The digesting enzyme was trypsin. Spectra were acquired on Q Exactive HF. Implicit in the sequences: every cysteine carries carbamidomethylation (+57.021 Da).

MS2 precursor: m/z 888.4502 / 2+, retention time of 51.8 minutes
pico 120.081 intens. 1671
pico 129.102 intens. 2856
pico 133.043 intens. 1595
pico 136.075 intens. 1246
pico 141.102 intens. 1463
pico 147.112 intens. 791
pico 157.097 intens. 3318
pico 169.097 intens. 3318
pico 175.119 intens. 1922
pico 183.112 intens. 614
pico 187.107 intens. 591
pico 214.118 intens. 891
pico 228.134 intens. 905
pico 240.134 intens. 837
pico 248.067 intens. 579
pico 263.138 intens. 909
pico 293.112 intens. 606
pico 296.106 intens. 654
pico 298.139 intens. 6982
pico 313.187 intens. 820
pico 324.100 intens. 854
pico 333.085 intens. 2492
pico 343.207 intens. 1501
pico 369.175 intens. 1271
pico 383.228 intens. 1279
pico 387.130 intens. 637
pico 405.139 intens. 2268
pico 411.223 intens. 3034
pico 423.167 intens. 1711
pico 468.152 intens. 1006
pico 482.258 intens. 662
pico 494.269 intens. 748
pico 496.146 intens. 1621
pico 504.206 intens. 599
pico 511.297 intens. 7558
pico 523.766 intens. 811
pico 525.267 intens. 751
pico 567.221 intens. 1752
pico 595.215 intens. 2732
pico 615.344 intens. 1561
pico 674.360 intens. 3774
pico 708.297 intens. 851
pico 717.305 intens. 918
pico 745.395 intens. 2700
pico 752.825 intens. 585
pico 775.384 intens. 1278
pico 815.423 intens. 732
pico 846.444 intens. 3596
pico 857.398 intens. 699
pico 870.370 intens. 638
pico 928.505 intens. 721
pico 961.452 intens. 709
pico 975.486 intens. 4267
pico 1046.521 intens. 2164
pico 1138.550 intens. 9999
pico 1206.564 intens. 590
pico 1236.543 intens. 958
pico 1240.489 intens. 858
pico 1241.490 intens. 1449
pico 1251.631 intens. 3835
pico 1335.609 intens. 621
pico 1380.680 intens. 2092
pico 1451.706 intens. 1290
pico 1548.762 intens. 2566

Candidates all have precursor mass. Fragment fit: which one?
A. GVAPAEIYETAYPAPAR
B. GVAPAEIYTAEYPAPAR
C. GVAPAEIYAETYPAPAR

Choice A (GVAPAEIYETAYPAPAR).

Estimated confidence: 0.99
Interpreted peaks:
| m/z | ion |
|---|---|
| 129.102 | a2 |
| 136.075 | imm Y |
| 141.102 | int AP-CO |
| 157.097 | b2 |
| 169.097 | int AP |
| 175.119 | y1 |
| 228.134 | b3 |
| 240.134 | int APA |
| 293.112 | int YE |
| 298.139 | int PAE |
| 343.207 | y3 |
| 369.175 | int APAE |
| 411.223 | int PAEI |
| 494.269 | y5-NH3 |
| 511.297 | y5 |
| 525.267 | b6 |
| 674.360 | y6 |
| 745.395 | y7 |
| 846.444 | y8 |
| 975.486 | y9 |
| 1138.550 | y10 |
| 1251.631 | y11 |
| 1380.680 | y12 |
| 1451.706 | y13 |
| 1548.762 | y14 |